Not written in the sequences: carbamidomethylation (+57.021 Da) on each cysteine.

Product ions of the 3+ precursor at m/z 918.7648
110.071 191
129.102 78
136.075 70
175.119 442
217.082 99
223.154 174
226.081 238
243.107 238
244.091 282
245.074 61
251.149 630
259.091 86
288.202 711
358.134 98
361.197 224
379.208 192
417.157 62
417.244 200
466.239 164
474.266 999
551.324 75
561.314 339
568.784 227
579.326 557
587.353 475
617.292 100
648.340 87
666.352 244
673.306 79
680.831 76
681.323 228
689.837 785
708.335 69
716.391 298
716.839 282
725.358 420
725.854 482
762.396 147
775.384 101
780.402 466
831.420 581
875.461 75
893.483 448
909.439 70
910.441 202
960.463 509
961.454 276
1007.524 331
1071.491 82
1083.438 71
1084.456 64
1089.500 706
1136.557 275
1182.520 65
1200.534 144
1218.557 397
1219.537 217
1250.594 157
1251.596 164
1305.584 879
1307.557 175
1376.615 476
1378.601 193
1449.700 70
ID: HLQSISNLNENQASEEEDELGELR
P(correct): 99%
Mods: none
Formula: C112H180N34O47
Error: -0.5 ppm
Matched intensity: 90%
Protein match: Protein phosphatase 1 regulatory subunit 1B (PPP1R1B, Q9UD71)
Location: 89-112
Explained peaks:
* 110.071 = imm H
* 175.119 = y1
* 217.082 = internal SE
* 223.154 = a2
* 226.081 = internal NE-H2O
* 243.107 = internal NQ
* 244.091 = internal NE
* 245.074 = internal ED
* 251.149 = b2
* 259.091 = internal EE
* 288.202 = y2
* 358.134 = internal NEN
* 361.197 = b3-H2O
* 379.208 = b3
* 417.157 = internal ASEE
* 417.244 = y3
* 466.239 = b4
* 474.266 = y4
* 551.324 = a5
* 561.314 = b5-H2O
* 568.784 = b10(2+)
* 579.326 = b5
* 587.353 = y5
* 617.292 = b11-NH3(2+)
* 648.340 = b6-H2O
* 666.352 = b6
* 680.831 = b12-H2O(2+)
* 681.323 = b12-NH3(2+)
* 689.837 = b12(2+)
* 716.391 = y6
* 716.839 = b13-NH3(2+)
* 725.358 = b13(2+)
* 725.854 = b13(2+)+i
* 762.396 = b7-H2O
* 780.402 = b7
* 831.420 = y7
* 875.461 = b8-H2O
* 893.483 = b8
* 960.463 = y8
* 1007.524 = b9
* 1071.491 = y9-H2O
* 1084.456 = b19(2+)
* 1089.500 = y9
* 1136.557 = b10
* 1200.534 = y10-H2O
* 1218.557 = y10
* 1250.594 = b11
* 1251.596 = b11+i
* 1305.584 = y11
* 1376.615 = y12
* 1449.700 = b13

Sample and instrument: The sample analysed here came from Homo sapiens. Recorded for this sample: material: colorectal tissue, microdissected cells (FFPE); clinical group: normal mucosa. Fragmentation mode: HCD.